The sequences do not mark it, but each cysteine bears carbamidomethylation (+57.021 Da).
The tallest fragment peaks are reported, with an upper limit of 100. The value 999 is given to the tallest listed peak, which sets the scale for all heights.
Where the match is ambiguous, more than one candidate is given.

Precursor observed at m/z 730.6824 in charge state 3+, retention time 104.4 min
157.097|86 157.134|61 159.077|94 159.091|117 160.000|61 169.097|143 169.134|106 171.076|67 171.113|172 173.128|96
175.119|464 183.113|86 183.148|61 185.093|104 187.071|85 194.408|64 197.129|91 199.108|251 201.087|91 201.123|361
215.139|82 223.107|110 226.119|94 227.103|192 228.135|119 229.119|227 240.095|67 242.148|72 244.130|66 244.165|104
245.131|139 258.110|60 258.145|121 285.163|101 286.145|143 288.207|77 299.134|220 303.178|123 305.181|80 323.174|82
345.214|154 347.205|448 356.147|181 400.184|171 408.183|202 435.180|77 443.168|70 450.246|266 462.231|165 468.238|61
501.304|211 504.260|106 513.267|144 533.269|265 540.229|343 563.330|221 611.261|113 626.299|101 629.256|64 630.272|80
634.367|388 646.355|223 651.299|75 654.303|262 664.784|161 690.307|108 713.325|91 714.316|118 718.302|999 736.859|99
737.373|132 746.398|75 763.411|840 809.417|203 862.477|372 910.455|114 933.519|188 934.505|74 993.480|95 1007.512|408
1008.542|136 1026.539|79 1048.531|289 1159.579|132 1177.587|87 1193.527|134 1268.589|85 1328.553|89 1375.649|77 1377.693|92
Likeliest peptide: M[Oxidation]MRPGEPPTEDAVEALFQR
Confidence: toss-up
Not ruled out: MM[Oxidation]RPGEPPTEDAVEALFQR, toss-up
The fragments leave the site open.
Source protein: DNA-directed RNA polymerase subunit beta (rpoB, Q1LI20) | Location: 373-391 | Taxon: Cupriavidus metallidurans
Ion assignments for the leading candidate: y1+ = 175.119, b4-NH3++ = 258.110, y2+ = 303.178, b7++ = 408.183, b3+ = 435.180, y3+ = 450.246, b4-CH4SO+ = 468.238, int(PPTED) = 540.229, y4+ = 563.330, y5+ = 634.367, b6-CH4SO+ = 654.303, b12++ = 664.784, a6+ = 690.307, b13++ = 714.316, b6+ = 718.302, y6+ = 763.411, y7+ = 862.477, y8+ = 933.519, y9+ = 1048.531, y10-H2O+ = 1159.579, y10+ = 1177.587, b11-CH4SO+ = 1193.527, b12+ = 1328.553

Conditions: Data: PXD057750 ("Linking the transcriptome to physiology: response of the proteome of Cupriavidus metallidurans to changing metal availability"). The sample material stems from Cupriavidus metallidurans CH34. Recorded for this sample: medium: Tris-buffered mineral salt medium with sodium gluconate. Digestion enzyme: trypsin. The mass spectrometer used was Orbitrap Exploris 480, with HCD as the fragmentation method.